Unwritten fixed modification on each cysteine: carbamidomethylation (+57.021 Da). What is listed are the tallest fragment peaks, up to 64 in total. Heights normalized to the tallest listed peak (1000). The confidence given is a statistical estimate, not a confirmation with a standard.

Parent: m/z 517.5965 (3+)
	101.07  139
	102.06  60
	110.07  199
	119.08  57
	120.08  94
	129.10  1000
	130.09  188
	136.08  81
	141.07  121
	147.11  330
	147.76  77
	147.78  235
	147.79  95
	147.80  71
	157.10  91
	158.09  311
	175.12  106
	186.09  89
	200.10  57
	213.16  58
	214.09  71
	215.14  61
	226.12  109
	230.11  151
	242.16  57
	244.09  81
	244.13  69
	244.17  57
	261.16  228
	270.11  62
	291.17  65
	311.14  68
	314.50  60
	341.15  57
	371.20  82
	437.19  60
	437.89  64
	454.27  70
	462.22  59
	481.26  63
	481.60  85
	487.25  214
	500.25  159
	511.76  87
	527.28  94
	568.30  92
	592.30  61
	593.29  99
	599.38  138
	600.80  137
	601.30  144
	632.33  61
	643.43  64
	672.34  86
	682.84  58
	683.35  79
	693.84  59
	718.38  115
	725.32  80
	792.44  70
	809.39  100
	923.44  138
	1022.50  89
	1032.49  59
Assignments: {"101.07": "imm(Q)", "102.06": "imm(E)", "110.07": "imm(H)", "129.10": "y1-H2O", "130.09": "y1-NH3", "147.11": "y1", "158.09": "a2", "186.09": "b2", "244.13": "y4 2+", "261.16": "y2", "270.11": "b3-NH3", "341.15": "NPE internal", "437.19": "NHAN internal", "462.22": "y8 2+", "487.25": "y4", "511.76": "y9 2+", "568.30": "y10 2+", "601.30": "y5", "632.33": "y11 2+", "672.34": "y6", "809.39": "y7", "923.44": "y8", "1022.50": "y9"}
ID: NATQIVNHANPENK via the M+1 peak (0.90)
Bond coverage: 11 of 13

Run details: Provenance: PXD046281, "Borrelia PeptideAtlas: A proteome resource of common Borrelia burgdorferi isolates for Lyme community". Material from Borreliella burgdorferi was analysed. Conditions of this sample: run type: fraction series; strain: B31-5A4; extract: total proteome, high pH reversed-phase fractionation; fraction: fraction 13.